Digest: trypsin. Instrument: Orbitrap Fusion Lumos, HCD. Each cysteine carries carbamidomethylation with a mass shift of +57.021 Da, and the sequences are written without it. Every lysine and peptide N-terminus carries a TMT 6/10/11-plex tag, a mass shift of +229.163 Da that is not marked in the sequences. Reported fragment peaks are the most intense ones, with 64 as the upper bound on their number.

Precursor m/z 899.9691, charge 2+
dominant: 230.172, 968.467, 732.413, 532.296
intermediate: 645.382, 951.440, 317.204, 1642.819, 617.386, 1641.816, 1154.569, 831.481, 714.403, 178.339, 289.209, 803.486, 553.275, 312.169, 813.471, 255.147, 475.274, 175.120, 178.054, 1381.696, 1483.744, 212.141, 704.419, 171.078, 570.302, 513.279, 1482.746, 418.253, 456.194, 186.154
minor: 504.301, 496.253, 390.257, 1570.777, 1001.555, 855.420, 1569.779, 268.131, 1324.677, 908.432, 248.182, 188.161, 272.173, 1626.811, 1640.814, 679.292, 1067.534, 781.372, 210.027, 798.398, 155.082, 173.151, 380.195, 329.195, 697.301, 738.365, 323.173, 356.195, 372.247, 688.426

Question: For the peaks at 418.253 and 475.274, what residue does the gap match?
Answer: Difference 57.021, in line with glycine (G) (residue mass 57.021).

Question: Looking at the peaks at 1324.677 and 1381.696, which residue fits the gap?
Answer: Subtraction gives 57.019, which matches the residue mass of glycine (G) (57.021).

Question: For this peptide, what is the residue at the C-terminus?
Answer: The residue is arginine (R).

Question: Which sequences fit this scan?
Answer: STGGISVP[Oxidation]GPMGPSGPR
Match confidence: 0.99
Close rivals: none

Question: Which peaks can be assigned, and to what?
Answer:
155.082 → int(GP)
171.078 → int(P[Oxidation]G)
175.120 → y1
230.172 → tag ion
255.147 → y2-NH3
268.131 → int(P[Oxidation]GP)
272.173 → y2
289.209 → a1
312.169 → y3-NH3
317.204 → b1
329.195 → y3
390.257 → a2
418.253 → b2
456.194 → int(P[Oxidation]GPMG)
475.274 → b3
496.253 → y5-NH3
504.301 → a4
513.279 → y5
532.296 → b4
553.275 → y6-NH3
570.302 → y6
617.386 → a5
645.382 → b5
704.419 → a6
714.403 → b6-H2O
732.413 → b6
781.372 → y8-NH3
798.398 → y8
803.486 → a7
813.471 → b7-H2O
831.481 → b7
855.420 → y9
951.440 → y10-NH3
968.467 → y10
1001.555 → b9
1067.534 → y11
1154.569 → y12
1324.677 → y14
1381.696 → y15
1482.746 → y16
1483.744 → y16 isotope

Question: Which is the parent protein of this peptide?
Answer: Collagen alpha-1(I) chain (COL1A1, P02452, Homo sapiens), residues 171 to 187.

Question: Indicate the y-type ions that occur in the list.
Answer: y1, y2, y3, y5, y6, y8, y9, y10, y11, y12, y14, y15 and y16.

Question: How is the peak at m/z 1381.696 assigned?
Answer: It is y15 at m/z 1381.696: the last 15 residues (GGISVPGPMGPSGPR), charge 1+.

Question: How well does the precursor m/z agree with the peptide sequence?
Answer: The mass error is -0.5 ppm, as the calculated m/z is 899.9696.